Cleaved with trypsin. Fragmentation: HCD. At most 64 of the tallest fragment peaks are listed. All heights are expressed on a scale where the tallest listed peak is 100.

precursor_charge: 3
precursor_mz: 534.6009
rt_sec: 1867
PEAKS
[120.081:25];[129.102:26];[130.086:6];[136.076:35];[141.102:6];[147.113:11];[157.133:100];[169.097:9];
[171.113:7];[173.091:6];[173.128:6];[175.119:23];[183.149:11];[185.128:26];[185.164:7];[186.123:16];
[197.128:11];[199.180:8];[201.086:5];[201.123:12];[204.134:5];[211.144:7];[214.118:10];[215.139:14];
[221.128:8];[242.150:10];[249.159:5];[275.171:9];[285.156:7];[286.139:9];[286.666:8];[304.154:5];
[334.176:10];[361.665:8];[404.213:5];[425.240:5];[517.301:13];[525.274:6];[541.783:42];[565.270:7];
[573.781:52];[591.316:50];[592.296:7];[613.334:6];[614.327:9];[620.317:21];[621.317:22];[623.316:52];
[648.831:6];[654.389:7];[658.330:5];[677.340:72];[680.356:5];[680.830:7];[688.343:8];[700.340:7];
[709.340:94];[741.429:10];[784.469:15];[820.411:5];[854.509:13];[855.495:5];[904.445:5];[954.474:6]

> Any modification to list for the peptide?
Yes, list oxidation on M12.

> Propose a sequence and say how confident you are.
- ALGDVPIVDDEM(+15.99)RR [0.99]

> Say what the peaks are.
a2 = 157.133; y1 = 175.119; b2 = 185.128; b3 = 242.150; int. LGD = 286.139; y4^2+ = 304.154; y5^2+ = 361.665; int. DVPI = 425.240; y9-CH4SO^2+ = 541.783; y9-NH3^2+ = 565.270; y9^2+ = 573.781; y10-CH4SO^2+ = 591.316; y10^2+ = 623.316; y11-CH4SO^2+ = 648.831; y5-CH4SO = 658.330; y12-CH4SO^2+ = 677.340; y11^2+ = 680.830; y12-H2O^2+ = 700.340; y12^2+ = 709.340

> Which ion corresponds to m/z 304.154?
That's y4^2+ at m/z 304.154, in other words the last 4 residues (EMRR), charge 2+.

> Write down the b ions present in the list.
b2 and b3.

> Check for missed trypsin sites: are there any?
1 skipped, after R13.

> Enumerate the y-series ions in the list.
y1, y4, y5, y9, y10, y11 and y12.